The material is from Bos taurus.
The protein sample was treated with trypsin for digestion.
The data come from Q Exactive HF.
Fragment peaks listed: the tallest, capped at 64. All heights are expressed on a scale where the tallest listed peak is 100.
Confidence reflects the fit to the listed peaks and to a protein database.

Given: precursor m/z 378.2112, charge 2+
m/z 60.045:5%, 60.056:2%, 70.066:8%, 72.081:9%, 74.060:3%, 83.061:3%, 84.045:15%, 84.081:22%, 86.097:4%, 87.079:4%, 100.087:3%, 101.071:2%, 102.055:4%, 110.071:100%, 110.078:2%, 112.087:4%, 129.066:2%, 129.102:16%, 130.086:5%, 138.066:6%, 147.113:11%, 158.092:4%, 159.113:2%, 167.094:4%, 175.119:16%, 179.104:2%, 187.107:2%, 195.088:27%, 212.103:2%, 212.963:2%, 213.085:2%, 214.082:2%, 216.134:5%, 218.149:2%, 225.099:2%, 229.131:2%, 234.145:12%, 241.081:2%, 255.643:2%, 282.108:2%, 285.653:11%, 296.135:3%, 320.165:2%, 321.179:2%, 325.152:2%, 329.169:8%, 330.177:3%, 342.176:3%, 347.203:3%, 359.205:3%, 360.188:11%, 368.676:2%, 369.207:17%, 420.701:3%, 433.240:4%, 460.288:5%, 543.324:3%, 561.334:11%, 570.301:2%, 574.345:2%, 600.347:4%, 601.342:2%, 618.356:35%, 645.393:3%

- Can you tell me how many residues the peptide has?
  Peptide length = 7 residues.

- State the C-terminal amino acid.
  R, that is, arginine.

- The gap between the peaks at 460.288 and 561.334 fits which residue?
  Here the gap is 101.046, a match for threonine (T) with its residue mass of 101.048.

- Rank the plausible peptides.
  HGTITAR
Posterior probability: 0.99

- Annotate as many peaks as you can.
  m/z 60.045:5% [unknown], 60.056:2% [unknown], 70.066:8% [unknown], 72.081:9% [unknown], 74.060:3% [imm. T], 83.061:3% [unknown], 84.045:15% [unknown], 84.081:22% [unknown], 86.097:4% [imm. L/I], 87.079:4% [unknown], 100.087:3% [unknown], 101.071:2% [unknown], 102.055:4% [unknown], 110.071:100% [imm. H], 110.078:2% [unknown], 112.087:4% [imm. R-NH3], 129.066:2% [unknown], 129.102:16% [unknown], 130.086:5% [unknown], 138.066:6% [unknown], 147.113:11% [unknown], 158.092:4% [y1-NH3], 159.113:2% [unknown], 167.094:4% [a2], 175.119:16% [y1], 179.104:2% [unknown], 187.107:2% [unknown], 195.088:27% [b2], 212.103:2% [unknown], 212.963:2% [unknown], 213.085:2% [unknown], 214.082:2% [unknown], 216.134:5% [unknown], 218.149:2% [unknown], 225.099:2% [unknown], 229.131:2% [y2-NH3], 234.145:12% [unknown], 241.081:2% [unknown], 255.643:2% [unknown], 282.108:2% [unknown], 285.653:11% [unknown], 296.135:3% [b3], 320.165:2% [unknown], 321.179:2% [unknown], 325.152:2% [unknown], 329.169:8% [unknown], 330.177:3% [y3-NH3], 342.176:3% [unknown], 347.203:3% [y3], 359.205:3% [unknown], 360.188:11% [unknown], 368.676:2% [unknown], 369.207:17% [precursor-H2O++], 420.701:3% [unknown], 433.240:4% [unknown], 460.288:5% [y4], 543.324:3% [y5-H2O], 561.334:11% [y5], 570.301:2% [unknown], 574.345:2% [unknown], 600.347:4% [y6-H2O], 601.342:2% [unknown], 618.356:35% [y6], 645.393:3% [unknown]

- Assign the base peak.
  Identity of m/z 110.071: imm. H - the immonium ion of histidine.

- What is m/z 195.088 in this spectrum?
  The ion b2 gives the peak at m/z 195.088; it corresponds to the first 2 residues (HG), charge 1+.